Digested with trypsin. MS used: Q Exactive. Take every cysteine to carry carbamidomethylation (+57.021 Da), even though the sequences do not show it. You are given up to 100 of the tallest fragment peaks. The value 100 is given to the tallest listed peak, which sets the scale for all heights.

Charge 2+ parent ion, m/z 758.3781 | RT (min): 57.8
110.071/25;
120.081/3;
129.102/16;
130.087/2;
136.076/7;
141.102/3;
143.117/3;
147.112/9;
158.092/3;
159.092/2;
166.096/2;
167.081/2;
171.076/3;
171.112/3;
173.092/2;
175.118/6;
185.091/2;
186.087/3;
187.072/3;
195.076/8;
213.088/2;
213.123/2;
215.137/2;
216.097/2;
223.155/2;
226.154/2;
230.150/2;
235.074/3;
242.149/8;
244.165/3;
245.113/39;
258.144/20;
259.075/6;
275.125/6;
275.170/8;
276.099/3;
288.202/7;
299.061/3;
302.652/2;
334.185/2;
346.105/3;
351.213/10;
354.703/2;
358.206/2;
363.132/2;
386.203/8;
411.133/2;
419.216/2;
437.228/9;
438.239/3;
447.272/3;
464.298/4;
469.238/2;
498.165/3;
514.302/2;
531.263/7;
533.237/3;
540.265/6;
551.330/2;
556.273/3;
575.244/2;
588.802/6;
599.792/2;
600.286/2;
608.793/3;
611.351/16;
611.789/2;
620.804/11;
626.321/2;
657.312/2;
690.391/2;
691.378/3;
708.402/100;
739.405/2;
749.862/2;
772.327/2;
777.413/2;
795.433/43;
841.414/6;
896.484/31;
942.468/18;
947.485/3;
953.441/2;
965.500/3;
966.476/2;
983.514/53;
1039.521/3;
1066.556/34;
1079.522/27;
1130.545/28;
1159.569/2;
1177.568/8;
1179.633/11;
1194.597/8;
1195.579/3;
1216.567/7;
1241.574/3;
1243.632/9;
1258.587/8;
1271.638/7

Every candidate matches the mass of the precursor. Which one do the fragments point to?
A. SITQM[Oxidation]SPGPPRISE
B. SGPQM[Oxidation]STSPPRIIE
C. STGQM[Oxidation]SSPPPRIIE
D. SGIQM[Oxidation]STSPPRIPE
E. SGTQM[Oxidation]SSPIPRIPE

Option D. The matched b and y ions number 0 for A, 0 for B, 0 for C, 12 for D and 4 for E.

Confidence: confident
Labelled peaks: y2 (245.113), y4 (514.302), y5 (611.351), y6 (708.402), y7 (795.433), y8 (896.484), y9 (983.514), y10 (1130.545), b3 (258.144), b4 (386.203), b5 (533.237), b12 (1271.638), y6-H2O (690.391), y6-NH3 (691.378), y9-H2O (965.500), y10-CH4SO (1066.556), y11-NH3 (1241.574), y11-H2O^2+ (620.804), b5-CH4SO (469.238), b6-CH4SO (556.273), a3 (230.150), a4 (358.206), precursor-NH3^2+ (749.862), internal-GI-CO (143.117), internal-SP-H2O (167.081), internal-GI (171.112), internal-SP (185.091), internal-M[Oxidation]S (235.074), internal-IQ (242.149), internal-QM[Oxidation] (276.099), internal-PPR (351.213), internal-QM[Oxidation]S (363.132), internal-PPRI (464.298)